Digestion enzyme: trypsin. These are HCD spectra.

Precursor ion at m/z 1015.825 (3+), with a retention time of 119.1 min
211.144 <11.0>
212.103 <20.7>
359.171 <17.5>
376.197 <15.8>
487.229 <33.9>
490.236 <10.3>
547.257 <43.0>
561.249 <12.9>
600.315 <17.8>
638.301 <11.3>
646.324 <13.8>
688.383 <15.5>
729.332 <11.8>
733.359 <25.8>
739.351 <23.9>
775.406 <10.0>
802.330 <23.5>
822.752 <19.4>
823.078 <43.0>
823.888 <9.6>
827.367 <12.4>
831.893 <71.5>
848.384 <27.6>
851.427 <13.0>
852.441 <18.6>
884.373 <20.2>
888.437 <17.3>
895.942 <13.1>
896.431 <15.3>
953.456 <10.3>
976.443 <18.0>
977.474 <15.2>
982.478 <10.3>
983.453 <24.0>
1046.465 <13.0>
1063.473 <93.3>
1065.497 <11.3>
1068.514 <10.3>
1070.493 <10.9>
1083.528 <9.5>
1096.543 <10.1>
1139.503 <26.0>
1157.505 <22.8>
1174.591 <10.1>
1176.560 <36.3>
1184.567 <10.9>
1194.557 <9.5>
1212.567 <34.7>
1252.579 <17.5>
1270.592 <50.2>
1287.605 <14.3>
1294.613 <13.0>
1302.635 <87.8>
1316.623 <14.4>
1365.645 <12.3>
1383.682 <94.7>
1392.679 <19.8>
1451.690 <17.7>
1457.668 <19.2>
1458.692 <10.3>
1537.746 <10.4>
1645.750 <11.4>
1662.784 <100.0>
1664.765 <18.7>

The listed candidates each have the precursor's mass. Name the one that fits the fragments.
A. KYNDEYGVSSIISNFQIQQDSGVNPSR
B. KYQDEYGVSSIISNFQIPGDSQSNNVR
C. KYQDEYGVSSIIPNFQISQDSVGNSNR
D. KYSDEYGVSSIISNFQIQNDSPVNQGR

Option C: KYQDEYGVSSIIPNFQISQDSVGNSNR. Match counts for b and y ions: 1 for A, 11 for B, 20 for C and 0 for D.

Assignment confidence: 99%
Peaks accounted for: 1662.784: y15, 1383.682: b12, 1063.473: y10, 831.893: y15 2+, 1270.592: b11, 547.257: y5, 1176.560: y11, 487.229: internal PNFQ, 848.384: y8, 1139.503: b10-H2O, 733.359: y7, 983.453: b8, 1157.505: b10, 212.103: internal PN, 884.373: b7, 976.443: y9, 600.315: internal PNFQI, 1451.690: y13, 359.171: y3-NH3, 1252.579: b11-H2O, 888.437: y16 2+, 376.197: y3, 1287.605: y12-NH3, 646.324: y6, 827.367: b6, 1645.750: y15-NH3, 211.144: internal IP, 1070.493: b9, 490.236: y4